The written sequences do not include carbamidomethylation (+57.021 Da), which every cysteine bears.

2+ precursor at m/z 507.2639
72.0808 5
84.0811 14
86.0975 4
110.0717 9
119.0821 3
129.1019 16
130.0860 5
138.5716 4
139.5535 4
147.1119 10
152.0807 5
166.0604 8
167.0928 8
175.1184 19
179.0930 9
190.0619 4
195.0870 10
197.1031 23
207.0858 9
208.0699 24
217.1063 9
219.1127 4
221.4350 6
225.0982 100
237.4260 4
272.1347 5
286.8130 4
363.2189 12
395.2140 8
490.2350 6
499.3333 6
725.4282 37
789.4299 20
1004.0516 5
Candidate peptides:
1. SHPEM[Oxidation]IKR [80%]
Observed mass: 1012.513 Da
Fragment assignments: 175.1184: y1; 789.4299: y6; 395.2140: y6 2+; 225.0982: b2; 499.3333: y4-CH4SO; 725.4282: y6-CH4SO; 363.2189: y6-CH4SO 2+; 207.0858: b2-H2O; 197.1031: a2; 84.0811: imm(K-NH3); 86.0975: imm(L/I); 110.0717: imm(H)

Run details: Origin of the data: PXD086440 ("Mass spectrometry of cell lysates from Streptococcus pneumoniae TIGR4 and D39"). Species in the dataset: Streptococcus pneumoniae TIGR4 and Streptococcus pneumoniae D39. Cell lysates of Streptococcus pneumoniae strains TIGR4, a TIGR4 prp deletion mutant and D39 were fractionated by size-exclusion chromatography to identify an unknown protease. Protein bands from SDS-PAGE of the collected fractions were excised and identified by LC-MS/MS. Recorded for this sample: strain: D39; genotype: wild type; material: cell lysate; extract: size-exclusion fractions 4-5, >10 kDa, SDS-PAGE band. Digestion: trypsin. Recorded on Q Exactive HF.